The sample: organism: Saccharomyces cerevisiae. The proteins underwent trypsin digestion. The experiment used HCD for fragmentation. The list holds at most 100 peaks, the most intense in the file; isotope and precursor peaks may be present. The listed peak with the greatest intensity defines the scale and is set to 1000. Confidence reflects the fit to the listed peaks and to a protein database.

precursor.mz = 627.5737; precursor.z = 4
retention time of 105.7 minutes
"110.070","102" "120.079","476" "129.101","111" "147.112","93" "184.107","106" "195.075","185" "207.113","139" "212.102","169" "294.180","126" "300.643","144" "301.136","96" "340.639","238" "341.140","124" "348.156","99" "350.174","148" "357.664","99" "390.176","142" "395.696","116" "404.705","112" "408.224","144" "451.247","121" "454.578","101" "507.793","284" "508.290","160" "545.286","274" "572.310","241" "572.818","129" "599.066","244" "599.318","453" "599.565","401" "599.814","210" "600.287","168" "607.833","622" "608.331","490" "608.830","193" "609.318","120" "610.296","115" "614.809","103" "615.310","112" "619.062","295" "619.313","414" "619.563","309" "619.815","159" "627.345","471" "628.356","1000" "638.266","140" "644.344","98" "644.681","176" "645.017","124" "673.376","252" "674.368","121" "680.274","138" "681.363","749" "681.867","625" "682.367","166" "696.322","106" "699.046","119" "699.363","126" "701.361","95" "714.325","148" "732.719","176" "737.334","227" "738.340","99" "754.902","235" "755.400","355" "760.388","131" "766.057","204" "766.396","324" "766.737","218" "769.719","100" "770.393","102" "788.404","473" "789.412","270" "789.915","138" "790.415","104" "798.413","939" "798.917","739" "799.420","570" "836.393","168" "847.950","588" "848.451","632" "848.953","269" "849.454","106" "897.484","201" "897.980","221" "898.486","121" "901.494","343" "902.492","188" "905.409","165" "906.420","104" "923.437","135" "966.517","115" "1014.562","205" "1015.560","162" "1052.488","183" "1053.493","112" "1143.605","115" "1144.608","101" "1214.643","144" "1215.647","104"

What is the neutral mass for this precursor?
2506.266 Da, from (m/z − 1.00728) × 4.

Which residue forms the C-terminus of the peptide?
Residue: lysine (K).

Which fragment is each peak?
y1 +K at 147.112, y2 +F at 294.180, y3 +N at 408.224, y4 +H at 545.286, y5 +K at 673.376, y6 +D at 788.404, y7 +L at 901.494, y7(2+) at 451.247, y8 +L at 1014.562, y8(2+) at 507.793, y9 +E at 1143.605, y9(2+) at 572.310, y10 +A at 1214.643, y10(2+) at 607.833, y11(2+) +F at 681.363, y11(3+) at 454.578, y12(2+) +F at 754.902, y13(2+) +S at 798.413, y14(2+) +V at 847.950, y15(2+) +V at 897.484, y16(3+) +H at 644.344, y19(3+) +TTY at 766.057, y20(4+) +P at 599.066, b2 +NP at 212.102, b6 at 714.325, b6(2+) at 357.664, y1-H2O at 129.101, y6-H2O at 770.393, y10-NH3(2+) at 599.318, b2-NH3 at 195.075, b6-H2O at 696.322, a2 at 184.107, FAE internal at 348.156, imm(H) at 110.070, imm(F) at 120.079, y8(2+)+i at 508.290, y10-NH3(2+)+i at 599.814, y10(2+)+i at 608.331, y10(2+)+2i at 608.830, y16(3+)+i at 644.681, y16(3+)+2i at 645.017, y11(2+)+i at 681.867, y11(2+)+2i at 682.367, y12(2+)+i at 755.400, y19(3+)+i at 766.396, y6+i at 789.412, y6+2i at 790.415, y13(2+)+i at 798.917, y13(2+)+2i at 799.420, y14(2+)+i at 848.451, y14(2+)+2i at 848.953, y14(2+)+3i at 849.454, y15(2+)+i at 897.980, y15(2+)+2i at 898.486, y7+i at 902.492, y8+i at 1015.560, y9+i at 1144.608, y10+i at 1215.647

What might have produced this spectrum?
* NPTTYHVVSFFAELLDKHNFK (99%)